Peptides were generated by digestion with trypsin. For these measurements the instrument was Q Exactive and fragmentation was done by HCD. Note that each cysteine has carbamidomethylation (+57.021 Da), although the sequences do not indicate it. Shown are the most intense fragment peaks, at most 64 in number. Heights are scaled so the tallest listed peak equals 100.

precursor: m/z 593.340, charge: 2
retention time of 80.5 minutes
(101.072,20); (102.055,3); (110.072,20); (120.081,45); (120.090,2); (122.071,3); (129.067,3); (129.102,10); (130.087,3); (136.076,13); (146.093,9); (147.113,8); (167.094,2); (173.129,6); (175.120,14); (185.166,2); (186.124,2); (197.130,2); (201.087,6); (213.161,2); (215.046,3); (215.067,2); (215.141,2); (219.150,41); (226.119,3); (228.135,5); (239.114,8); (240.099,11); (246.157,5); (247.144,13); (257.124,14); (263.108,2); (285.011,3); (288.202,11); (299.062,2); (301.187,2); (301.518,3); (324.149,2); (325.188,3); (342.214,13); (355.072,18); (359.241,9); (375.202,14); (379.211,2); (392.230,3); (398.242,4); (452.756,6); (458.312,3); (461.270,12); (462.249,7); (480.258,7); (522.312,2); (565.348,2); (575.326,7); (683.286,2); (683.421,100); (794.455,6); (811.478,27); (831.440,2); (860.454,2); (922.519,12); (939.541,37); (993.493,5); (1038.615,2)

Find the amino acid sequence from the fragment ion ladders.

Charge 2+ and m/z 593.340 put the neutral mass of the precursor at 1184.665 Da.

From a start of water plus a proton (19.018), the y ions read from the C-terminal end:
y1 175.120: +156.102 = R
y2 246.157: +71.037 = A
y3 359.241: +113.084 = L/I
y4 458.312: +99.071 = V
y6 683.421: +225.109 = possibly P + Q
y7 811.478: +128.057 = Q
y8 939.541: +128.063 = Q
y9 1038.615: +99.074 = V
From the end of the y ladder to the whole peptide (MH+): 147.06 = F

The b ladder begins at 1.007 (a proton) and is read from the N-terminus:
b2 247.144: +246.137 = possibly F + V
b3 375.202: +128.058 = Q

Together the steps give FVQQ[gap 225.109]VLAR, with each open stretch written as its mass. Leu and Ile weigh the same, so both are written L.

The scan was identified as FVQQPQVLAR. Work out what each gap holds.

PQ accounts for the 225.109 gap (calc. 225.111).
The peptide's calculated mass is 1184.667 Da.

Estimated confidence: 99%
Peak identities: imm. Q = 101.07, imm. F = 120.08, y1 = 175.12, int VL-CO = 185.17, int VL = 213.16, a2 = 219.15, int QP = 226.12, int VQ = 228.14, y2 = 246.16, b2 = 247.14, int QQ = 257.12, int PQV = 325.19, y6(2+) = 342.21, y3 = 359.24, b3 = 375.20, y4 = 458.31, y6 = 683.42, y7-NH3 = 794.46, y7 = 811.48, b8-H2O = 922.52, y8 = 939.54, y9 = 1038.62